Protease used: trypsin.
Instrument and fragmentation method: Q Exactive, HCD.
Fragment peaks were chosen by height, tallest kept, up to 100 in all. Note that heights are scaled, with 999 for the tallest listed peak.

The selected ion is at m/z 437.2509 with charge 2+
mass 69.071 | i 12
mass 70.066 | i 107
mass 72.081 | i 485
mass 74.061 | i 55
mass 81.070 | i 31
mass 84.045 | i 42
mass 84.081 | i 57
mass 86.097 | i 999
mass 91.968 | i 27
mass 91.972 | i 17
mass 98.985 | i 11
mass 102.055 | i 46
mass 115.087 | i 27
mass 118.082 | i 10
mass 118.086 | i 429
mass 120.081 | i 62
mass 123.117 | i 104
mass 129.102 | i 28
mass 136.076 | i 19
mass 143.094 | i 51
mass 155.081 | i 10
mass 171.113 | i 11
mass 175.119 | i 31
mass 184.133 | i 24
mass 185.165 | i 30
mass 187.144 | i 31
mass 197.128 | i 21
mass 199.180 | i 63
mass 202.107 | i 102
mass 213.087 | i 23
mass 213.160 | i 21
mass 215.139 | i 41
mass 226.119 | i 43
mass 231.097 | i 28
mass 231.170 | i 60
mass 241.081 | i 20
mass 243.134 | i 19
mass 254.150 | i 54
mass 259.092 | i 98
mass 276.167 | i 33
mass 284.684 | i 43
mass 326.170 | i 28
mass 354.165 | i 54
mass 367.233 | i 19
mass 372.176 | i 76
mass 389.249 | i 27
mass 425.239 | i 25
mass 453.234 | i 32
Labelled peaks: y1 +V = 118.086, y2 +L = 231.170, b2 +EE = 259.092, b3 +I = 372.176, y2-H2O = 213.160, b2-H2O = 241.081, b3-H2O = 354.165, b4-H2O = 453.234, a1 = 102.055, a2 = 231.097, VA internal = 171.113, TL-CO internal = 187.144, TL-H2O internal = 197.128, TL internal = 215.139, EI internal = 243.134, imm. V = 72.081, imm. T = 74.061, imm. E-H2O = 84.045, imm. L/I = 86.097
Leading candidate: EEIVATLV
ID confidence: likely
Observed mass: 872.487 Da